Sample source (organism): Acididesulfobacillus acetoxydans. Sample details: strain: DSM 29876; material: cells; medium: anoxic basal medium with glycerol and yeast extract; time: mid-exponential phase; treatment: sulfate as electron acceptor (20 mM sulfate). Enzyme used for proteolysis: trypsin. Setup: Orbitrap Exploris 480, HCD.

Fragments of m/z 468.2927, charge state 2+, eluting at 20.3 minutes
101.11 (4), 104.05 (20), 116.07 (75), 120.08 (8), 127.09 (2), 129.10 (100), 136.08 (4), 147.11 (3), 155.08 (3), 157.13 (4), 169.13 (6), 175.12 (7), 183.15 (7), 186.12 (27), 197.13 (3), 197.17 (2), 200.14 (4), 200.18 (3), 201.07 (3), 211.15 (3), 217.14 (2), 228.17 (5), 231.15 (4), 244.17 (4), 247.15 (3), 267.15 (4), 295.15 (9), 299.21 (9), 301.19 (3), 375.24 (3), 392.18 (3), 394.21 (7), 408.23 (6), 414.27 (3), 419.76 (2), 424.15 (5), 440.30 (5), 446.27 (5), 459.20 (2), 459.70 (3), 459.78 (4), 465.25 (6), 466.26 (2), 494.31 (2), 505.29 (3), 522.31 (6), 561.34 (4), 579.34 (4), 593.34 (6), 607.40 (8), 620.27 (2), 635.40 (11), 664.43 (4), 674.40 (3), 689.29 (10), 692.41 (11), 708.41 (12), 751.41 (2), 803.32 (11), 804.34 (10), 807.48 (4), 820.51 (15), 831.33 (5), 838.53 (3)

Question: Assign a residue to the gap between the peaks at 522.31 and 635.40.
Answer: A difference of 113.09 is observed; it matches leucine or isoleucine (L/I), residue mass 113.08.

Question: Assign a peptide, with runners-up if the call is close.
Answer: KVFFLGKP - almost certain

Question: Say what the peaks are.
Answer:
116.07 → y1
820.51 → b7
708.41 → y6
692.41 → b6
635.40 → b5
299.21 → internal LGK
120.08 → Imm-F
607.40 → a5
394.21 → internal VFF
408.23 → internal FFL
522.31 → b4
465.25 → internal FFLG
228.17 → b2
807.48 → y7
101.11 → a1
459.78 → p-NH3^2
244.17 → y2
561.34 → y5
664.43 → a6
301.19 → y3
375.24 → b3
211.15 → b2-NH3
414.27 → y4
674.40 → b6-H2O
505.29 → b4-NH3
200.18 → a2
494.31 → a4

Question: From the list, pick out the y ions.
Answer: y1, y2, y3, y4, y5, y6 and y7.

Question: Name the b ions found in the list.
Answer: b2, b3, b4, b5, b6 and b7.